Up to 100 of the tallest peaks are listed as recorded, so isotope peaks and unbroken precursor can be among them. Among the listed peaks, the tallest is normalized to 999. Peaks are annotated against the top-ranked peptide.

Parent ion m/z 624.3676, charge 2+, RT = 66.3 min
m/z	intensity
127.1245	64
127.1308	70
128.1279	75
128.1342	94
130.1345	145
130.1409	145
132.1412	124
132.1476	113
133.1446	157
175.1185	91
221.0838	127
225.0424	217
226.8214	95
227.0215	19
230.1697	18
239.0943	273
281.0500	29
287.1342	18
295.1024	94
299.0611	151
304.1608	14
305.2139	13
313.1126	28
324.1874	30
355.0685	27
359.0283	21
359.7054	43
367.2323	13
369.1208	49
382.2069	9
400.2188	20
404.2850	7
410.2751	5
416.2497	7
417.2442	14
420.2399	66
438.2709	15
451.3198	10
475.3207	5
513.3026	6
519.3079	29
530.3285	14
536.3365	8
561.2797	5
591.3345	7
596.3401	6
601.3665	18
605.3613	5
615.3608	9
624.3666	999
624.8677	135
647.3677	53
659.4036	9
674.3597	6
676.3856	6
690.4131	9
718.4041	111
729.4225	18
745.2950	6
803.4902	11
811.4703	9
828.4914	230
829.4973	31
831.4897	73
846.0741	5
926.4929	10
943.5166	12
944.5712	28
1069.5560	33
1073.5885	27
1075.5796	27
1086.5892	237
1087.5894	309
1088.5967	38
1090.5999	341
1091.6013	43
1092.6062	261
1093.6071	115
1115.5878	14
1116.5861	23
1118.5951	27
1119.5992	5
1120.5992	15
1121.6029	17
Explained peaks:
ion	m/z
y1	175.1185
y2	304.1608
y3	417.2442
y4	530.3285
y5	601.3665
y6	729.4225
y7	828.4914
b1	420.2399
b2	519.3079
b3	647.3677
b4	718.4041
b5	831.4897
b6	944.5712
y2-NH3	287.1342
y3-NH3	400.2188
y4-NH3	513.3026
y7-NH3	811.4703
a4	690.4131
a5	803.4902
precursor-H2O(2+)	615.3608
precursor(2+)	624.3666
whole tag	305.2139
reporter ion	127.1245
reporter ion	127.1308
reporter ion	128.1279
reporter ion	128.1342
reporter ion	130.1345
reporter ion	130.1409
reporter ion	132.1412
reporter ion	132.1476
reporter ion	133.1446
precursor(2+) 13C	624.8677
y7 13C	829.4973
Leading candidate: [TMTpro]-DVQALLQ[Deamidated]R (0.99)
PTMs: a TMTpro tag on the N-terminus and deamidation on Q7
Elemental formula: C48[13C]7H95N13[15N]2O17
Error: +0.0 ppm
Bonds covered: 7 of 7
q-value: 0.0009
Protein match: ATP synthase subunit beta (atpD, Q6MGM7)
Stretches of unproven order: none

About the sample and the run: Digested with trypsin. The data come from Orbitrap Fusion Lumos.